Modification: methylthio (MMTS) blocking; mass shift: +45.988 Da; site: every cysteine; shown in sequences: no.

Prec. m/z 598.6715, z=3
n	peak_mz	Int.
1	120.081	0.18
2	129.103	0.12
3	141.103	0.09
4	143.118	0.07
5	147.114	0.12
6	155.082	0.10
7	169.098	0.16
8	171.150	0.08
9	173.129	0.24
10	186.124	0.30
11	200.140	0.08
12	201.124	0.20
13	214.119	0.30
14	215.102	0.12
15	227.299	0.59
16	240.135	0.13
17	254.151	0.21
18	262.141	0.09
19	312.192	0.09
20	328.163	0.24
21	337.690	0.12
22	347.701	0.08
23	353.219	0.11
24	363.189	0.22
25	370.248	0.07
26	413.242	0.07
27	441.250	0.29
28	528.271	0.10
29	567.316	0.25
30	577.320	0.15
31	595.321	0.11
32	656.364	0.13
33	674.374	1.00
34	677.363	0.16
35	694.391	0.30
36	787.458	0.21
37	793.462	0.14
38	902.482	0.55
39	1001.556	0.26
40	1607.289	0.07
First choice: NVNLPGVVVDLPTLTDK
Confidence: 0.99
Chemical formula: C80H136N20O26
Monoisotopic mass: 1792.9935 Da
Error: -0.4 ppm
Matched intensity: 74%
Backbone bonds with an ion: 13 of 16
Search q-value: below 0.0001
Peak annotations: 674.374 -> y6, 902.482 -> y8, 214.119 -> b2, 186.124 -> a2, 694.391 -> b7, 441.250 -> b4, 1001.556 -> y9, 567.316 -> PGVVVD internal, 328.163 -> b3, 363.189 -> y3, 787.458 -> y7, 254.151 -> PGV internal, 677.363 -> b7-NH3, 577.320 -> y5, 793.462 -> b8, 656.364 -> y6-H2O, 215.102 -> VD internal, 129.103 -> y1-H2O, 147.114 -> y1, 337.690 -> y6^2+, 595.321 -> b6, 353.219 -> PGVV internal, 528.271 -> PTLTD internal, 155.082 -> PG internal, 262.141 -> y2, 312.192 -> LPT internal, 413.242 -> VVVD internal

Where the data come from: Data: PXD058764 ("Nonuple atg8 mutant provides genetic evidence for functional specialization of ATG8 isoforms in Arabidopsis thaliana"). The sample was prepared from Arabidopsis thaliana. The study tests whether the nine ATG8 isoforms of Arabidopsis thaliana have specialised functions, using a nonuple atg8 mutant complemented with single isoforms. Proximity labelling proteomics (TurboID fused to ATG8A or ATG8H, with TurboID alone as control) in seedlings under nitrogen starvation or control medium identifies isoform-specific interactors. Experimental condition: strain: Col-0; material: seedlings, 7-day-old; extract: streptavidin pull-down of biotinylated proteins, on-bead trypsin digest. Enzymatic digestion was performed using trypsin. Instrument = Orbitrap Exploris 480; fragmentation = HCD.